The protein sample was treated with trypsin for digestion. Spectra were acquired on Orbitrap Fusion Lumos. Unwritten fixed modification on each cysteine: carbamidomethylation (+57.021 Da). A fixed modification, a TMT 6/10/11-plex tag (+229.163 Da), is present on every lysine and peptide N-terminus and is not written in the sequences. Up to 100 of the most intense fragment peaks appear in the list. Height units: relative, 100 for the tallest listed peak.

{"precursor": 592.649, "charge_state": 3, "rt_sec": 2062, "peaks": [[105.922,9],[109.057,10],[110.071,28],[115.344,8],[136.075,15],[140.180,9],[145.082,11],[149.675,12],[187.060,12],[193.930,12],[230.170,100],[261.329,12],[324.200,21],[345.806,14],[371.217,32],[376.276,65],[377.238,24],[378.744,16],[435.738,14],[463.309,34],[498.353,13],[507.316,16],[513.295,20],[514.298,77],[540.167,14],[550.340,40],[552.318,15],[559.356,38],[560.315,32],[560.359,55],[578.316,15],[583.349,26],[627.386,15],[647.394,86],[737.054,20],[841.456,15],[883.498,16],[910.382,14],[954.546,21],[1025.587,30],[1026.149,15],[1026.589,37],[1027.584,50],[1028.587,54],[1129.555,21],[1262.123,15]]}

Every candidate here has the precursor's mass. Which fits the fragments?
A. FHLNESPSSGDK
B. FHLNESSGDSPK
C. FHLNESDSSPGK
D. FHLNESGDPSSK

D = FHLNESGDPSSK. Matched b and y ions: 6 for A, 7 for B, 6 for C and 11 for D.

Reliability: 0.99
Peak labels: {"110.071": "immonium H", "230.170": "intact tag", "324.200": "y4^2", "371.217": "b4^2", "376.276": "y1", "377.238": "b1", "435.738": "b5^2", "463.309": "y2", "514.298": "b2", "550.340": "y3", "627.386": "b3", "647.394": "y4", "1129.555": "b8"}